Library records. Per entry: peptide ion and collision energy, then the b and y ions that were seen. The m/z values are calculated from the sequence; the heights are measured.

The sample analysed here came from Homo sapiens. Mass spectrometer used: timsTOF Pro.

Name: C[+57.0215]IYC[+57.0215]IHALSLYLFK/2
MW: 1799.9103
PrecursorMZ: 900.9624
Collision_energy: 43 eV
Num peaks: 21
274.122 500 b2
294.181 72 y2
407.265 558 y3
437.185 507 b3
570.329 463 y4
597.216 601 b4
683.413 174 y5
710.300 405 b5
770.445 999 y6
847.359 152 b6
883.529 492 y7
918.396 174 b7
954.566 601 y8
1031.480 87 b8
1091.625 470 y9
1118.512 333 b9
1204.709 333 y10
1231.596 94 b10
1364.740 304 y11
1394.660 145 b11
1507.744 166 b12

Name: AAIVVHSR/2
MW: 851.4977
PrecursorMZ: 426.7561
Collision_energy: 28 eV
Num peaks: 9
256.166 112 b3
262.151 123 y2
355.234 54 b4
399.210 346 y3
498.278 386 y4
597.347 999 y5
678.393 141 b7
710.431 355 y6
781.468 121 y7

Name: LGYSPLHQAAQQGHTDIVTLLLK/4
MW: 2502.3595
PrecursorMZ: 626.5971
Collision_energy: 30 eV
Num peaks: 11
576.853 488 y10 2+
587.413 218 y5
605.364 285 y11 2+
686.481 315 y6
804.459 150 y15 2+
852.908 473 b16 2+
868.489 270 y16 2+
958.984 75 b18 2+
993.560 98 y18 2+
1009.508 999 b19 2+
1085.603 233 y20 2+

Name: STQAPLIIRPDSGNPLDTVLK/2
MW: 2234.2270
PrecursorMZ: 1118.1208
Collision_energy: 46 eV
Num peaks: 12
260.197 999 y2
317.146 980 b3
359.265 462 y3
388.183 943 b4
460.313 481 y4
598.320 888 b6
711.404 481 b7
824.488 703 b8
956.541 851 y9
980.589 851 b9
1043.573 370 y10
1192.668 833 b11

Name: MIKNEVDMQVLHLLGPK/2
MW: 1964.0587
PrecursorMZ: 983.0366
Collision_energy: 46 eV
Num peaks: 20
244.166 464 y2
245.132 378 b2
301.187 653 y3
373.227 370 b3
414.271 732 y4
487.270 417 b4
527.355 645 y5
616.312 999 b5
664.414 653 y6
715.381 464 b6
777.498 440 y7
830.408 87 b7
876.567 378 y8
961.448 802 b8
1004.625 79 y9
1089.507 87 b9
1135.666 433 y10
1250.693 480 y11
1301.659 291 b11
1349.761 197 y12

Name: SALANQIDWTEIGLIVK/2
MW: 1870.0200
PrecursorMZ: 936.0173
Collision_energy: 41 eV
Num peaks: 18
246.181 562 y2
272.160 609 b3
343.198 804 b4
359.265 413 y3
457.241 562 b5
472.349 632 y4
529.371 666 y5
585.299 494 b6
642.455 632 y6
698.383 632 b7
771.497 276 y7
813.410 356 b8
872.545 999 y8
999.489 402 b9
1058.625 264 y9
1173.651 379 y10
1286.735 253 y11
1414.794 276 y12

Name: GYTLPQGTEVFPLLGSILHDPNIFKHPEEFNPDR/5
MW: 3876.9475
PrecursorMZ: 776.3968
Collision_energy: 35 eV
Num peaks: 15
221.092 545 b2
322.140 973 b3
387.199 558 y3
501.242 156 y4
502.228 532 y8 2+
570.757 480 y9 2+
660.335 363 b6
777.353 791 y6
870.429 532 y14 2+
927.942 311 y15 2+
947.447 623 b9
996.472 999 y16 2+
1003.448 714 y8
1046.515 130 b10
1181.582 156 y20 2+

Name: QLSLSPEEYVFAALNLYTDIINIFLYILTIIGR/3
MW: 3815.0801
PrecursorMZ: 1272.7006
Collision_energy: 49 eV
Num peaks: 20
232.140 450 y2
242.150 478 b2
329.182 901 b3
345.224 492 y3
442.266 605 b4
458.309 366 y4
529.298 887 b5
559.356 788 y5
661.416 169 y11 2+
672.440 436 y6
785.524 521 y7
884.436 478 b8
948.588 380 y8
1047.499 999 b9
1061.672 155 y9
1146.568 183 b10
1208.740 535 y10
1293.636 141 b11
1321.824 296 y11
1548.794 591 b14

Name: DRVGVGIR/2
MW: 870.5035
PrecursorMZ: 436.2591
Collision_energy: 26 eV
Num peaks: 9
272.135 999 b2
288.203 214 y2
428.225 820 b4
444.293 178 y4
501.314 428 y5
527.294 571 b5
584.315 731 b6
600.383 428 y6
697.399 874 b7

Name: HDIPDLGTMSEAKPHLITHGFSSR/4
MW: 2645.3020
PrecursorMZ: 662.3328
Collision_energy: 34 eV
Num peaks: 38
253.093 274 b2
345.670 522 y6 2+
346.174 744 b6 2+
366.177 477 b3
374.685 196 b7 2+
396.193 150 y7 2+
425.209 659 b8 2+
463.230 353 b4
496.251 157 y4
509.277 379 y9 2+
553.273 947 y5
577.807 287 y10 2+
578.257 999 b5
626.333 424 y11 2+
634.285 65 b12 2+
690.332 307 y6
690.381 261 y12 2+
691.341 503 b6
725.899 320 y13 2+
748.362 620 b7
790.421 300 y14 2+
791.379 444 y7
815.388 536 b15 2+
833.937 398 y15 2+
849.410 424 b8
871.930 281 b16 2+
899.457 85 y16 2+
904.464 300 y8
949.981 464 y17 2+
978.491 235 y18 2+
978.996 444 b18 2+
980.451 65 b9
1017.548 464 y9
1035.033 438 y19 2+
1076.036 176 b20 2+
1092.547 281 y20 2+
1154.607 261 y10
1251.659 137 y11

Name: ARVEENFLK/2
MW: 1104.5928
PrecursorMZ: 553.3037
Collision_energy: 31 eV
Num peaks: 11
260.197 304 y2
327.214 293 b3
407.265 130 y3
456.257 320 b4
521.308 521 y4
585.299 717 b5
650.351 136 y5
699.342 999 b6
779.393 195 y6
846.410 494 b7
959.495 315 b8

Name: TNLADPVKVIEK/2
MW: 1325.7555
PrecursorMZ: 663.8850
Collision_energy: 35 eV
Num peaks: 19
216.098 159 b2
276.155 229 y2
329.182 392 b3
389.239 218 y3
400.219 100 b4
488.308 322 y4
515.246 314 b5
612.299 270 b6
616.403 692 y5
711.367 92 b7
715.471 41 y6
812.524 999 y7
839.462 278 b8
927.551 429 y8
938.531 170 b9
998.588 529 y9
1051.615 74 b10
1111.672 215 y10
1180.657 152 b11

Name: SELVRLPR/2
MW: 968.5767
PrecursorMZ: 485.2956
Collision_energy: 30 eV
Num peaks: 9
217.082 686 b2
272.172 999 y2
330.166 954 b3
385.256 149 y3
429.234 373 b4
541.357 924 y4
640.425 597 y5
698.420 373 b6
753.509 343 y6

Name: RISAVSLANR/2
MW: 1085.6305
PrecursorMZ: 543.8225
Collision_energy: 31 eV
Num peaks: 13
289.162 770 y2
428.262 572 b4
473.283 552 y4
527.330 999 b5
560.315 406 y5
614.362 114 b6
659.383 114 y6
727.446 500 b7
730.421 448 y7
798.483 500 b8
817.453 489 y8
912.526 437 b9
930.537 427 y9